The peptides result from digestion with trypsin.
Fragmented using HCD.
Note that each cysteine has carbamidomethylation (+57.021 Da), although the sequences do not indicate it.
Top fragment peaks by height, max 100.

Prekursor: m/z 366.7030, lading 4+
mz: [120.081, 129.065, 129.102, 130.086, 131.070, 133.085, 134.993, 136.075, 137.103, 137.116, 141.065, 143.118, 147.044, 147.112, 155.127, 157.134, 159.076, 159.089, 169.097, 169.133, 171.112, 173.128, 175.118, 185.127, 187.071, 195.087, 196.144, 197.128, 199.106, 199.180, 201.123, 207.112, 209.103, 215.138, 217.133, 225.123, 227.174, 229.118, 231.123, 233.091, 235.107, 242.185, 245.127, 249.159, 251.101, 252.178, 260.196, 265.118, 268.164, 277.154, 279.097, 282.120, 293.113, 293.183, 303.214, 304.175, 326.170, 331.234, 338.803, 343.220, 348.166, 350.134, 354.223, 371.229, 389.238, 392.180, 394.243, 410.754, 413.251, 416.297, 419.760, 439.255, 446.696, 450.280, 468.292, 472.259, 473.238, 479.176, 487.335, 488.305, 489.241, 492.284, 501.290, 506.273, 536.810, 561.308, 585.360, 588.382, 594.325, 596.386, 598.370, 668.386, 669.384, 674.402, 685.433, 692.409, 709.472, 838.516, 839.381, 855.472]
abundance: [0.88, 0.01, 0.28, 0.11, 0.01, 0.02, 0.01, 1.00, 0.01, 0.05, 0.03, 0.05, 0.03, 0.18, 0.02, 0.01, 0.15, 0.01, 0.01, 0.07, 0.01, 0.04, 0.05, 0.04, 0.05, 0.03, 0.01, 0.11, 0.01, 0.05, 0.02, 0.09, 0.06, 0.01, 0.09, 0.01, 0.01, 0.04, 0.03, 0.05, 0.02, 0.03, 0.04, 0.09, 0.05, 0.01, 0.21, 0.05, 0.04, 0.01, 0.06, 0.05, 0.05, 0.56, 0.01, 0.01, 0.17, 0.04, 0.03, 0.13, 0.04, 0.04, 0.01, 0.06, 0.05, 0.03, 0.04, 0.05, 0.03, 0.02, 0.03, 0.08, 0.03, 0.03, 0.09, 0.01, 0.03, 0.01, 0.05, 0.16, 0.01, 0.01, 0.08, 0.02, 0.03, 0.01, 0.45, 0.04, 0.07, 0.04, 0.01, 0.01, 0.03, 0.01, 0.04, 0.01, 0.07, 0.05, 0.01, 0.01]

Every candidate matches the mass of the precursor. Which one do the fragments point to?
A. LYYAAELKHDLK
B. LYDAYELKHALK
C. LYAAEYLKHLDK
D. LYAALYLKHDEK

The answer is B, LYDAYELKHALK. Matching the b and y ions to the spectrum gives 4 for A, 13 for B, 3 for C and 3 for D.

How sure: 99%
Fragment ions: 147.112 = y(1)+ | 260.196 = y(2)+ | 331.234 = y(3)+ | 468.292 = y(4)+ | 596.386 = y(5)+ | 709.472 = y(6)+ | 838.516 = y(7)+ | 419.760 = y(7)++ | 501.290 = y(8)++ | 536.810 = y(9)++ | 594.325 = y(10)++ | 277.154 = b(2)+ | 392.180 = b(3)+ | 129.102 = y(1)-H2O+ | 130.086 = y(1)-NH3+ | 242.185 = y(2)-H2O+ | 450.280 = y(4)-H2O+ | 410.754 = y(7)-H2O++ | 492.284 = y(8)-H2O++ | 249.159 = a(2)+ | 350.134 = internal YDA | 371.229 = internal ELK | 479.176 = internal DAYE | 136.075 = imm Y